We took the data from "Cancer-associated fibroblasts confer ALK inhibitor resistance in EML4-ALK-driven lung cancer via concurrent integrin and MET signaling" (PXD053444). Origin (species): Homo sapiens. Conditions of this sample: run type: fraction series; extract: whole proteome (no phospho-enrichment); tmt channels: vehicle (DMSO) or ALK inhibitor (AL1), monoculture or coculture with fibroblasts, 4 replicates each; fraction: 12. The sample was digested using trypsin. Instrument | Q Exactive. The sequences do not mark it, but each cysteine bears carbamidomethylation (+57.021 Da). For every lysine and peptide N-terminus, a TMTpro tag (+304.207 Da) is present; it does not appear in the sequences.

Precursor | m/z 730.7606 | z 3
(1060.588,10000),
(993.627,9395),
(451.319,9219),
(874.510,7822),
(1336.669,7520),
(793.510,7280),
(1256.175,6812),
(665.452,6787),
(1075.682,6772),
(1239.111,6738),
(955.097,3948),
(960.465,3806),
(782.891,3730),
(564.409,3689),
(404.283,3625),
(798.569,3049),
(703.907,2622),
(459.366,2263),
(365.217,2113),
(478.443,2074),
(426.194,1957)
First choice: VWGQVWHSIQTLK
Match probability: 99%
Formula: C91[13C]14H162N22[15N]4O24
Calculated monoisotopic mass: 2189.2606 Da
Mass error: -0.3 ppm
Share of listed intensity explained: 52%
Bond coverage: 8 of 12
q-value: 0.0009
Protein's organism: Homo sapiens
Stretches of unproven order: W2-V5, S8-I9
Matched peaks:
(1060.588,10000) (b6),
(993.627,9395) (y6),
(451.319,9219) (y1),
(874.510,7822) (b5),
(1336.669,7520) (?),
(793.510,7280) (y4),
(1256.175,6812) (?),
(665.452,6787) (y3),
(1075.682,6772) (?),
(1239.111,6738) (?),
(955.097,3948) (?),
(960.465,3806) (?),
(782.891,3730) (?),
(564.409,3689) (y2),
(404.283,3625) (b1),
(798.569,3049) (?),
(703.907,2622) (?),
(459.366,2263) (?),
(365.217,2113) (?),
(478.443,2074) (?),
(426.194,1957) (?)